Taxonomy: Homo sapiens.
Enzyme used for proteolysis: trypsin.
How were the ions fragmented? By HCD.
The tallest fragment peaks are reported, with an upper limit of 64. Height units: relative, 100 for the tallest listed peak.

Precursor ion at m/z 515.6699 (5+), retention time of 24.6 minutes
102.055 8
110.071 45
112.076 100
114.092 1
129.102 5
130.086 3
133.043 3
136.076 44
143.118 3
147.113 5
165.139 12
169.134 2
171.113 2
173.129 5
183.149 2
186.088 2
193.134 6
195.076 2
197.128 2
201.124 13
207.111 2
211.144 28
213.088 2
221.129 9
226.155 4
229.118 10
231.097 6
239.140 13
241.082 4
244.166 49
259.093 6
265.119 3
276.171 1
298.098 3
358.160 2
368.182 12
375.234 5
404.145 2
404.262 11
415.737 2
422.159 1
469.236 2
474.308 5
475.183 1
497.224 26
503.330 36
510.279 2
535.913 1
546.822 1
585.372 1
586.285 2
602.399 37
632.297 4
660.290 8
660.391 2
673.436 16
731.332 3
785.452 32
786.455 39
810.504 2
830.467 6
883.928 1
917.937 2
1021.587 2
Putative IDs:
#1 (+42.01)-PVEEYANC(+57.02)HLARAPNHAVVTRK	0.99
Protein's organism: Homo sapiens | Precursor neutral mass: 2573.313 Da
Labelled peaks: {"147.113": "y1", "404.262": "y3", "503.330": "y4", "602.399": "y5", "673.436": "y6", "810.504": "y7", "1021.587": "y9", "546.822": "y10(2+)", "660.391": "y12(2+)", "785.452": "y14(2+)", "239.140": "b2", "368.182": "b3", "497.224": "b4", "660.290": "b5", "731.332": "b6", "129.102": "y1-18", "130.086": "y1-17", "585.372": "y5-17", "221.129": "b2-18", "112.076": "a1", "211.144": "a2", "632.297": "a5", "143.118": "int AV-28", "171.113": "int AV", "173.129": "int VT-28", "186.088": "int AN", "201.124": "int VT", "229.118": "int VE", "231.097": "int EE-28", "241.082": "int EE-18", "259.093": "int EE", "298.098": "int C(+57.02)H", "358.160": "int VEE", "404.145": "int EEY-18", "422.159": "int EEY", "102.055": "imm(E)", "110.071": "imm(H)", "133.043": "imm(C(cam))", "136.076": "imm(Y)"}